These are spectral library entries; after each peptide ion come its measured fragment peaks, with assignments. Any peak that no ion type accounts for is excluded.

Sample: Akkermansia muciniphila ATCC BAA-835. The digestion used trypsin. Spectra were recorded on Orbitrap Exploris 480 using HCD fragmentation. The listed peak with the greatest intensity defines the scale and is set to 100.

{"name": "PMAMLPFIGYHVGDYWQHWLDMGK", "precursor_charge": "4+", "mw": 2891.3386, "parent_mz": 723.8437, "msms": [[101.071,13,"Imm-Q"],[104.053,24,"Imm-M"],[110.071,43,"Imm-H"],[120.081,24,"Imm-F"],[129.102,54,"y1-H2O"],[130.087,9,"y1-NH3"],[136.076,29,"Imm-Y"],[147.113,13,"y1"],[159.092,23,"Imm-W"],[175.090,28,"int. MA-CO"],[201.106,100,"a2"],[203.085,59,"int. MA"],[204.135,18,"y2"],[217.136,34,"int. PF-CO"],[229.101,62,"b2"],[245.129,28,"int. PF"],[300.137,53,"b3"],[316.169,9,"int. AML"],[334.125,29,"int. MAM"],[335.175,57,"y3"],[358.151,10,"int. GYH"],[358.213,13,"int. LPF"],[403.184,12,"a4"],[431.179,37,"b4"],[443.717,9,"y7²⁺"],[450.202,23,"y4"],[516.267,13,"a5"],[544.264,35,"b5"],[563.291,25,"y5"],[682.315,12,"y10²⁺"],[715.357,19,"int. PFIGYH"],[749.365,41,"y6"],[768.344,17,"y12²⁺"],[783.706,74,"y19³⁺"],[788.394,14,"b7"],[817.879,13,"y13²⁺"],[821.404,15,"y20³⁺"],[886.416,69,"y7"],[967.940,9,"y15²⁺"],[996.451,42,"y16²⁺"],[1014.487,12,"y8"],[1053.001,26,"y17²⁺"],[1126.541,15,"y18²⁺"],[1166.053,12,"y19-H2O²⁺"],[1175.052,91,"y19²⁺"],[1231.591,15,"y20²⁺"]]}
Certainty: almost certain

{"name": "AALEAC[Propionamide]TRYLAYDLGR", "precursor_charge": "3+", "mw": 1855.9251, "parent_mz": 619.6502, "msms": [[102.055,3,"Imm-E"],[115.087,21,"a2"],[136.076,10,"Imm-Y"],[143.081,17,"b2"],[157.134,8,"int. AL-CO"],[175.119,7,"y1"],[185.129,4,"int. AL"],[215.139,10,"int. LE-CO"],[243.134,10,"int. LE"],[256.166,9,"b3"],[314.171,3,"int. ALE"],[345.225,29,"y3"],[385.208,3,"b4"],[444.224,2,"b8²⁺"],[460.253,5,"y4"],[563.804,3,"y9²⁺"],[614.331,7,"y10²⁺"],[623.316,9,"y5"],[694.354,17,"y6"],[701.351,26,"y11²⁺"],[736.870,89,"y12²⁺"],[792.387,11,"y13-H2O²⁺"],[801.391,100,"y13²⁺"],[807.437,6,"y7"],[857.935,58,"y14²⁺"],[887.448,2,"b8"],[893.455,9,"y15²⁺"],[970.499,5,"y8"]]}
Certainty: highly likely